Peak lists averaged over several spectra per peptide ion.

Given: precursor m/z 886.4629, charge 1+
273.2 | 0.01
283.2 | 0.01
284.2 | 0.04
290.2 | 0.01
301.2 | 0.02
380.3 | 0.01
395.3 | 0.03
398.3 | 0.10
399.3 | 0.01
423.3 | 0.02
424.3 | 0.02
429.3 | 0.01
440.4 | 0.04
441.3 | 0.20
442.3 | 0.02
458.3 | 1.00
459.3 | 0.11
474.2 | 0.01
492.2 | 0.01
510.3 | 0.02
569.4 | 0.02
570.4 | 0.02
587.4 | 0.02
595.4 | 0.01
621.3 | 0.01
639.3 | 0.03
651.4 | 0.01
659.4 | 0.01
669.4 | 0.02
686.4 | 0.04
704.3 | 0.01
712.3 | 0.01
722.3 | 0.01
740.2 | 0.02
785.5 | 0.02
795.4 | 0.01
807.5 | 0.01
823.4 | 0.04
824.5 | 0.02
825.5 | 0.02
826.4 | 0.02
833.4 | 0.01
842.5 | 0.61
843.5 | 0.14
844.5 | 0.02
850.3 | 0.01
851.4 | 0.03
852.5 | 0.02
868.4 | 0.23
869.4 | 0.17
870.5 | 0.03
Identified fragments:
  458.3 y4
  868.4 precursor-H2O
  441.3 y4-NH3
  459.3 y4+i
  686.4 y6
  442.3 y4-NH3+i
Putative IDs:
1. TVVEPADR: 99%
Modifications: none | Chemical formula: C37H63N11O14 | Monoisotopic mass: 885.4556 Da | Matched intensity: 47% | Stretches of unproven order: T1-V2, V3-E4, P5-R8

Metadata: Source organism: Gallus gallus. Peptides were fragmented with CID. Expect fragment mass errors of up to 0.5 m/z.